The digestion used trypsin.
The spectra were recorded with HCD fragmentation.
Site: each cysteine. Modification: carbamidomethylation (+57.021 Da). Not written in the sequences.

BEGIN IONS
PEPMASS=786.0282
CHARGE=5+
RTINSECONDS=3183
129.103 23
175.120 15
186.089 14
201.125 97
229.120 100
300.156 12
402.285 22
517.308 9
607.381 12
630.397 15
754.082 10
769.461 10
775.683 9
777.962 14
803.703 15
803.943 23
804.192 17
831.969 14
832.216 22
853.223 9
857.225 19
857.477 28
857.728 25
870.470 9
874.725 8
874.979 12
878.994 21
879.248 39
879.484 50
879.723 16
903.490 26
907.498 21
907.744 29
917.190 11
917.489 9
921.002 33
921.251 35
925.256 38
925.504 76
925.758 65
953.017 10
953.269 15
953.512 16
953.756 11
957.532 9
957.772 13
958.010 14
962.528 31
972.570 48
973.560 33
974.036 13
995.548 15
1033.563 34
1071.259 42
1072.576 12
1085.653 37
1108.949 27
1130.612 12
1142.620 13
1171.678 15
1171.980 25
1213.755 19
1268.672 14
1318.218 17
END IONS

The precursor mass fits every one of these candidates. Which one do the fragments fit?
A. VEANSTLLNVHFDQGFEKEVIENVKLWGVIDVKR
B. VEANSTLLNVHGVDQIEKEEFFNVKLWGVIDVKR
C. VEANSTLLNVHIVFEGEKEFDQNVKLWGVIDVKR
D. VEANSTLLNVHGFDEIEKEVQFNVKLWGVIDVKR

VEANSTLLNVHIVFEGEKEFDQNVKLWGVIDVKR, choice C. b and y ions matched to peaks: 16 for A, 17 for B, 21 for C and 16 for D.

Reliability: 99%
Interpreted peaks: [(175.120, "y1"), (186.089, "internal AN"), (201.125, "a2"), (229.120, "b2"), (300.156, "b3"), (402.285, "y3"), (517.308, "y4"), (607.381, "y10²⁺"), (630.397, "y5"), (754.082, "y19³⁺"), (769.461, "y7-NH3"), (777.962, "y13²⁺"), (962.528, "y24³⁺"), (972.570, "y8"), (995.548, "y25³⁺"), (1033.563, "y26³⁺"), (1071.259, "y27³⁺"), (1085.653, "y9"), (1108.949, "y28³⁺"), (1130.612, "y19²⁺"), (1142.620, "y29³⁺"), (1213.755, "y10"), (1268.672, "y21²⁺"), (1318.218, "y22²⁺")]